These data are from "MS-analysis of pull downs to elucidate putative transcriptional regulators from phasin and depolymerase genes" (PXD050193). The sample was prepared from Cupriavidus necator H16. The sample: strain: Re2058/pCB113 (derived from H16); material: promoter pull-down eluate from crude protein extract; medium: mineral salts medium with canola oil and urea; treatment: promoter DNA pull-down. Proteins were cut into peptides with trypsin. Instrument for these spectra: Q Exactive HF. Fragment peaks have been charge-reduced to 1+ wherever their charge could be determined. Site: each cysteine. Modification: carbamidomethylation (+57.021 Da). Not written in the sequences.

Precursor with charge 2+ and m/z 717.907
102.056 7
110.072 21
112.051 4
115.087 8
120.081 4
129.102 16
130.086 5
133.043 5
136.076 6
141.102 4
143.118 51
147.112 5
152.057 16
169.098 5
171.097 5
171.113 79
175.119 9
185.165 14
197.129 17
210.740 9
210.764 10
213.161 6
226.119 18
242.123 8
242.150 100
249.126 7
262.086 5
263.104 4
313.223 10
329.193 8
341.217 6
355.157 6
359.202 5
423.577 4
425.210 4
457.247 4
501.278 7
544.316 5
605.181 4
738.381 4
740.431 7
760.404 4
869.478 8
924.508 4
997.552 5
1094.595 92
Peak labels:
E immonium 102.056
a2 143.118
b2 171.113
y1 175.119
internal VI-CO 185.165
internal VP 197.129
internal VI 213.161
internal PQ 226.119
b3 242.150
a4 313.223
y3 329.193
b4 341.217
y4 457.247
y7 740.431
y8 869.478
y9 997.552
y10 1094.595
Call: AVAVPQEAVIQGPR, very strong
Modified residues: none
Formula: C63H107N19O19
Matched intensity: 69%
Cleavages seen: 9 of 13
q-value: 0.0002
Neutral mass: 1433.799 Da
Stretches of unproven order: A1-V2, A8-I10, G12-P13